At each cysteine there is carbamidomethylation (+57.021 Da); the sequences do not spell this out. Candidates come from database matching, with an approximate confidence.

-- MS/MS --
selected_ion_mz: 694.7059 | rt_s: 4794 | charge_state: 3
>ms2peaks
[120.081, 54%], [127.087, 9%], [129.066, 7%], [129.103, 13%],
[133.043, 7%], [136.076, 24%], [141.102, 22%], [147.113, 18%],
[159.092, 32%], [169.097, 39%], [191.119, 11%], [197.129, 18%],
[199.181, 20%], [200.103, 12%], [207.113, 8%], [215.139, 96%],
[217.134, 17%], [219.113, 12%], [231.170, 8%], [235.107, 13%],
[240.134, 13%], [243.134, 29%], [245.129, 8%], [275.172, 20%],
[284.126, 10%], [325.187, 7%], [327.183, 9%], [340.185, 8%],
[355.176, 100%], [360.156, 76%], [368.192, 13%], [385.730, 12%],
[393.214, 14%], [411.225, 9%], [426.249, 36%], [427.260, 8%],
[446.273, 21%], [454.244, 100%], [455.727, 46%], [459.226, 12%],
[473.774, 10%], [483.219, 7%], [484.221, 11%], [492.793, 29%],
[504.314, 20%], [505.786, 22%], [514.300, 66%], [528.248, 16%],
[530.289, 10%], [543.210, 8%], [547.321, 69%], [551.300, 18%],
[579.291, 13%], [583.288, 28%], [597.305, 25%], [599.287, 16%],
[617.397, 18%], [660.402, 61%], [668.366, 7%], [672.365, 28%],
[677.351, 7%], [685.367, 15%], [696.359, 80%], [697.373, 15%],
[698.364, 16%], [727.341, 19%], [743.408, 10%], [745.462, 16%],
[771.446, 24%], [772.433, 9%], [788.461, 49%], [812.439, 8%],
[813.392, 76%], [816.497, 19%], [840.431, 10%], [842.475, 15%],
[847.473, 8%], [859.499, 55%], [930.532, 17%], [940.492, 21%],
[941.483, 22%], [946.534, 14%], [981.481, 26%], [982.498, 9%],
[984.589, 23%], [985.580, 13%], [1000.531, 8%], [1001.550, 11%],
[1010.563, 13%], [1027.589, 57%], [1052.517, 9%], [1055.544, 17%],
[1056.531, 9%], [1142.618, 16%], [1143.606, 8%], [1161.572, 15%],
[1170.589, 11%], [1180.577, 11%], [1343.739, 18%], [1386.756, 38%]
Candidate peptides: {"EIPAWVPFDPAAQITK(+43.01)QK": 0.90}
Mods: carbamylation on K16
Monoisotopic mass: 2081.0946 Da
Precursor mass error: +0.6 ppm
Explained intensity: 59%
Backbone bonds with an ion: 14 of 17
Observed mass: 2081.096 Da
Peaks accounted for:
m/z 120.081: F immonium
m/z 129.103: y1-H2O
m/z 141.102: int. PA-CO
m/z 147.113: y1
m/z 159.092: W immonium
m/z 169.097: int. PA
m/z 197.129: int. VP
m/z 200.103: int. AQ
m/z 215.139: a2
m/z 217.134: int. PF-CO
m/z 240.134: int. PAA
m/z 243.134: b2
m/z 245.129: int. PF
m/z 275.172: y2
m/z 284.126: int. DPA
m/z 340.185: b3
m/z 355.176: int. PAW
m/z 360.156: int. PFD
m/z 368.192: int. PAAQ
m/z 385.730: y6-H2O(2+)
m/z 393.214: b4-H2O
m/z 411.225: b4
m/z 446.273: y3
m/z 454.244: int. PAWV
m/z 459.226: int. VPFD
m/z 505.786: y9-NH3(2+)
m/z 514.300: y9(2+)
m/z 528.248: int. PFDPA
m/z 530.289: y4-NH3
m/z 547.321: y4
m/z 551.300: int. PAWVP
m/z 579.291: b5-H2O
m/z 597.305: b5
m/z 599.287: int. PFDPAA
m/z 660.402: y5
m/z 685.367: y12-NH3(2+)
m/z 698.364: int. PAWVPF
m/z 743.408: y13(2+)
m/z 788.461: y6
m/z 842.475: y7-NH3
m/z 859.499: y7
m/z 930.532: y8
m/z 940.492: b8
m/z 1010.563: y9-NH3
m/z 1027.589: y9
m/z 1142.618: y10

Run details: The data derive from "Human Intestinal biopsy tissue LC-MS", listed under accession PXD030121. Sample organism: Homo sapiens. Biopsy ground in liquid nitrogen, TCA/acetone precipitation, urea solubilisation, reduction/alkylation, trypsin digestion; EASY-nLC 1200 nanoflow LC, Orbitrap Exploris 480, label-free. Conditions of this sample: material: colon biopsy tissue; clinical group: severe ulcerative colitis; treatment: none (no infliximab history). Proteins were cut into peptides with trypsin. Tandem mass spectra were obtained on Orbitrap Exploris 480 by means of HCD fragmentation.